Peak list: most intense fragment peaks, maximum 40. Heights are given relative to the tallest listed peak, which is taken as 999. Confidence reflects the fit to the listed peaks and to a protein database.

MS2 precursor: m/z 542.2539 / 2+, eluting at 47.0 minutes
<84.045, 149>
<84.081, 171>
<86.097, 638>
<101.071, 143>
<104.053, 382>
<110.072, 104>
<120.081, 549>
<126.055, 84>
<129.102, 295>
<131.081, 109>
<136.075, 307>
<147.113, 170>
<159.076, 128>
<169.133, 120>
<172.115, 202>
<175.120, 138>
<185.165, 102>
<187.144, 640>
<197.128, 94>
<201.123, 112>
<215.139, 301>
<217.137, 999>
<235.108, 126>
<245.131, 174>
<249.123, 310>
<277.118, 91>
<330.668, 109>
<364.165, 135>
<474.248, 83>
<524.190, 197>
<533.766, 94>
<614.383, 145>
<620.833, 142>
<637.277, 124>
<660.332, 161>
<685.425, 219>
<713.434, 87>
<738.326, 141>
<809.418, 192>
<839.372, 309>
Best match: MLTTLC[Carbamidomethyl]C[Carbamidomethyl]GK
Match confidence: 0.99
Mods: carbamidomethylation on C6 and carbamidomethylation on C7; Monoisotopic mass: 1082.4923 Da; Intensity explained: 43%; Backbone bonds with an ion: 6 of 8; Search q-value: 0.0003; Source protein: Rhodopsin (Rho, P15409); Protein positions: 317-325; Neutral mass: 1082.493 Da
Identified fragments: 217.137 (a2), 86.097 (L/I immonium), 104.053 (M immonium), 839.372 (y7), 129.102 (y1-H2O), 524.190 (y4), 245.131 (b2), 84.081 (K-NH3 immonium), 147.113 (y1), 738.326 (y6), 364.165 (y3), 637.277 (y5)

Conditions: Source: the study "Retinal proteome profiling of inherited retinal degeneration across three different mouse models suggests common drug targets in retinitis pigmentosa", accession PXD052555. This sample is of Mus musculus origin. Recorded for this sample: material: retina; genotype: wild type; health: healthy; time: postnatal day 38; setting: dark rearing to postnatal day 28, then cyclic light rearing for 9 days; sex: male. Digestion protease: trypsin. Instrument: Q Exactive (fragmentation by HCD).